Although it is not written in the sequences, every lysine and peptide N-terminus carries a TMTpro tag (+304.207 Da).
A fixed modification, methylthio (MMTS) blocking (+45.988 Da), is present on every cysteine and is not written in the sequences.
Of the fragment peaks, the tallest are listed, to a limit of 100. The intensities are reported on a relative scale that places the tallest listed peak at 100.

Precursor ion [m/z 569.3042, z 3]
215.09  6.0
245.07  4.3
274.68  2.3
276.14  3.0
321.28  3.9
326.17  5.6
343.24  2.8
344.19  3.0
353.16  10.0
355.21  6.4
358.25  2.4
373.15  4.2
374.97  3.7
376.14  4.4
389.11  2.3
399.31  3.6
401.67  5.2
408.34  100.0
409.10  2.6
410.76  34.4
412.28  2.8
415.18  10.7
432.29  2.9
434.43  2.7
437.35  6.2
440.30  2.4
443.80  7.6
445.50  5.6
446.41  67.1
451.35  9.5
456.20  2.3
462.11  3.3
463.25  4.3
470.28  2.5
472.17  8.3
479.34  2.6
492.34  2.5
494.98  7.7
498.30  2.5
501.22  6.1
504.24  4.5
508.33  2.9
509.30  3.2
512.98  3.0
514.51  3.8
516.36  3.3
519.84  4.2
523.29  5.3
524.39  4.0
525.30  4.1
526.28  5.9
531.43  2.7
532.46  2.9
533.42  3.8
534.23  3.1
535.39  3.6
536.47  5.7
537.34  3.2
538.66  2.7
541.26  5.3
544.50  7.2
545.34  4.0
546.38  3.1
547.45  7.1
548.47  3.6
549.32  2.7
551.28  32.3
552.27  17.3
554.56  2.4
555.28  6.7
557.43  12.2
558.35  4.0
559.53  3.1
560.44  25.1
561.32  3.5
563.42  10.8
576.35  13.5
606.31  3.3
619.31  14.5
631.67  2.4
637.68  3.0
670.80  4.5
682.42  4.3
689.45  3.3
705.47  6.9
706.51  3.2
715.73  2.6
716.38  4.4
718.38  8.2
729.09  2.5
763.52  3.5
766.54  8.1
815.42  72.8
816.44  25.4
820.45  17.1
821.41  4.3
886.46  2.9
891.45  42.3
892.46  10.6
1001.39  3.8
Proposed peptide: ASLEDAPVDDLTR (secure, 99%)
Modifications: only the fixed ones | Molecular formula: C66[13C]7H121N17[15N]2O27 | Monoisotopic mass: 1704.8855 Da | Precursor mass error: +3.1 ppm | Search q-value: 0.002 | Neutral mass: 1704.891 Da | Order taken from the database: A1-S2, D10-L11
Fragment annotation: 408.34 -> y7^2+, 815.42 -> y7, 446.41 -> b6^2+, 891.45 -> b6, 410.76 -> b5^2+, 816.44 -> y7 isotope, 820.45 -> b5, 619.31 -> y5, 576.35 -> b3, 563.42 -> precursor-H2O^3+, 892.46 -> b6 isotope, 353.16 -> b4^2+, 718.38 -> y6, 766.54 -> b12^2+, 705.47 -> b4, 504.24 -> y4, 821.41 -> b5 isotope, 463.25 -> b2, 706.51 -> b4 isotope, 276.14 -> y2, 886.46 -> y8

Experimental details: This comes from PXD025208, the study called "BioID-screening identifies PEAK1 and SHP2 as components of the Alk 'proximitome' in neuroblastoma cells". The sample was obtained from Homo sapiens. Experimental condition: strain: neuroblastoma cell line expressing inducible ALK-BirA*; material: cells; extract: streptavidin pull-down of biotinylated proteins. The digestion used trypsin. Precursors were fragmented using CID; instrument: Orbitrap Fusion Lumos. Fragment m/z values are accurate only to about 0.5.